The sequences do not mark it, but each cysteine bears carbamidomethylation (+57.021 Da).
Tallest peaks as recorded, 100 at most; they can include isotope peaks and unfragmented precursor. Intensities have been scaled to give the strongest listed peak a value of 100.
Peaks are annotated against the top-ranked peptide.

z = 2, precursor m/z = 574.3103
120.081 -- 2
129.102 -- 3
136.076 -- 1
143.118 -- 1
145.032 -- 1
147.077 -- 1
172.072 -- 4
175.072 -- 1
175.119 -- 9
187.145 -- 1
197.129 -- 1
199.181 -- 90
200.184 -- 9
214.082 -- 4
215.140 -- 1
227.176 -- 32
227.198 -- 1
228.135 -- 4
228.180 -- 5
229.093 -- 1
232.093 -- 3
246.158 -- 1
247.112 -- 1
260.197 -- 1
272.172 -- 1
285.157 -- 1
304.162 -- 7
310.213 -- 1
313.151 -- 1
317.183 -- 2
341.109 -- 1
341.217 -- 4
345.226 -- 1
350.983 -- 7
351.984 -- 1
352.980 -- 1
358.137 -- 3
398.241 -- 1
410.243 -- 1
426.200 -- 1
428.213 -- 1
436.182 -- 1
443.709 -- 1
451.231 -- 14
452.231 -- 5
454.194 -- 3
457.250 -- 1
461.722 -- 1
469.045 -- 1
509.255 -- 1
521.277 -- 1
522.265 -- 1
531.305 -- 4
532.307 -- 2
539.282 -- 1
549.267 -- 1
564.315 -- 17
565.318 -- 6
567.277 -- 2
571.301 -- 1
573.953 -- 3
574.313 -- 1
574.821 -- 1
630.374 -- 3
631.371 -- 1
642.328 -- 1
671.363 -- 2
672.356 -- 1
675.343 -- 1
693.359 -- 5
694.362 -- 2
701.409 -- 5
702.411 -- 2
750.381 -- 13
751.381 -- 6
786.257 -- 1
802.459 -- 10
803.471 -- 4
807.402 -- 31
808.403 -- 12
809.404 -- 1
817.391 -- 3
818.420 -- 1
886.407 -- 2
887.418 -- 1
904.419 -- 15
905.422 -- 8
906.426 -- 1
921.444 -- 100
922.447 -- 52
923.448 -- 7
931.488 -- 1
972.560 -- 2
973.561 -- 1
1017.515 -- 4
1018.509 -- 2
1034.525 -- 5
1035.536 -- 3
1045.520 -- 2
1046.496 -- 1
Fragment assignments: F immonium = 120.081, int. NG = 172.072, y1+ = 175.119, a2+ = 199.181, a2+ isotope = 200.184, b2+ = 227.176, int. LN = 228.135, b2+ isotope = 228.180, int. NGG = 229.093, int. LNG = 285.157, y2+ = 304.162, b3+ = 341.217, int. NGGE = 358.137, b4+ = 398.241, y3+ = 451.231, y3+ isotope = 452.231, y9-NH3++ = 509.255, y4+ = 564.315, y4+ isotope = 565.318, b6-NH3+ = 567.277, precursor++ = 574.313, y5-H2O+ = 675.343, y5+ = 693.359, y5+ isotope = 694.362, y6+ = 750.381, y6+ isotope = 751.381, y7+ = 807.402, y7+ isotope = 808.403, y7+ 2nd isotope = 809.404, y8-NH3+ = 904.419, y8-NH3+ isotope = 905.422, y8-NH3+ 2nd isotope = 906.426, y8+ = 921.444, y8+ isotope = 922.447, y8+ 2nd isotope = 923.448, y9+ = 1034.525, y9+ isotope = 1035.536
Possible sequences:
* LLNGGELFER [0.99]
Mods: none
Chemical formula: C51H82N14O16
Calculated monoisotopic mass: 1146.6033 Da
Mass error: +2.4 ppm
Share of listed intensity explained: 81%
Cleavages seen: 9 of 9
Species: Homo sapiens
Precursor neutral mass: 1146.606 Da
Residues whose order the peaks leave open: none

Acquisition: In terms of species, the sample is from Homo sapiens. Fragmentation technique: HCD.